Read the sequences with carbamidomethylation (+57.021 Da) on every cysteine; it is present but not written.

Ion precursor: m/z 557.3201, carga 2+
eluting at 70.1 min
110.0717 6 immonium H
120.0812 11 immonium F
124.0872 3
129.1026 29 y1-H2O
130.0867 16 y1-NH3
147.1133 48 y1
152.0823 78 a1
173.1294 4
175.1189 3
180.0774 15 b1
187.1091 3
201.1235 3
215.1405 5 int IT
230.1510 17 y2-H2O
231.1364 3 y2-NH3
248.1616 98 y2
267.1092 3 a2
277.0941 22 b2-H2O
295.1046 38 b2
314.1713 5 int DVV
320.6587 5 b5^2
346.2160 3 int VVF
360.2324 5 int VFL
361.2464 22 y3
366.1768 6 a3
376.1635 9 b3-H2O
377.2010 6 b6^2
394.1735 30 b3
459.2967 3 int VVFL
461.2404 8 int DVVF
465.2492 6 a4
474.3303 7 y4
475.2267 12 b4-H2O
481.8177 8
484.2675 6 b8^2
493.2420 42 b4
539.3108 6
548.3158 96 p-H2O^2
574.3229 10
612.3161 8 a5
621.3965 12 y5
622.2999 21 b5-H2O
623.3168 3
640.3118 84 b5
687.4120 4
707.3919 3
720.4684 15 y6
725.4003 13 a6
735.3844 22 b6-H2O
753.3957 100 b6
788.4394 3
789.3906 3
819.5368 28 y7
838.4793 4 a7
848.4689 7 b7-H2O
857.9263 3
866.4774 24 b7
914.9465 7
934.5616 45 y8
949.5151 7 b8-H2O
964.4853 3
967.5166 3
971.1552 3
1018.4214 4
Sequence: [Acetyl]-HDVVFLITK
Chance of being right: 0.90
Share of listed intensity explained: 93%
Bonds covered: 8 of 8
Order not fixed by the main ion series: none

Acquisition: organism=Homo sapiens. Digestion was done with trypsin. Peptide fragmentation: HCD.